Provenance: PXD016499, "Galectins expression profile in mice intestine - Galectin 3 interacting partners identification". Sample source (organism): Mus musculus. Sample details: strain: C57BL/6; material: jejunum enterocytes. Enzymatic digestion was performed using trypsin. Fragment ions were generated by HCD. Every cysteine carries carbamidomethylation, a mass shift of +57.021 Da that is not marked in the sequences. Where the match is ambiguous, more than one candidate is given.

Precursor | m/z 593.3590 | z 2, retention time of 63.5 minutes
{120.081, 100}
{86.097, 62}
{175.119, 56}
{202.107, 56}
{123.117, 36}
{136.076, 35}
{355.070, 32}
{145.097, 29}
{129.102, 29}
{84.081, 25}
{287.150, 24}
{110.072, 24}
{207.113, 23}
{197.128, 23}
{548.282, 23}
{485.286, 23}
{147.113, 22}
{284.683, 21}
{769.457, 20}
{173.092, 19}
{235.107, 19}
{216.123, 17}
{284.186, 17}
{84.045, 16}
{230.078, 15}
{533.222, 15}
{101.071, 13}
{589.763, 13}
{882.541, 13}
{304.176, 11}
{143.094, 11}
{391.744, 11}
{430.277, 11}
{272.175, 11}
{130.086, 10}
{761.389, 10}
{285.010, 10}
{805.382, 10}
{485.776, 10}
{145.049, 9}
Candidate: FRLPLEAALR (confidence 0.90)
PTMs: none; Monoisotopic mass: 1184.7030 Da; Intensity explained: 34%; Cleavages seen: 4 of 9; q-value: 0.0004; Observed mass: 1184.703 Da; Order taken from the database: F1-R2, P4-E6, A7-L9
Peak labels: 175.119 is y(1); 430.277 is y(4); 769.457 is y(7); 882.541 is y(8); 304.176 is b(2); 287.150 is b(2)-NH3; 84.045 is immonium E-H2O; 86.097 is immonium L/I; 120.081 is immonium F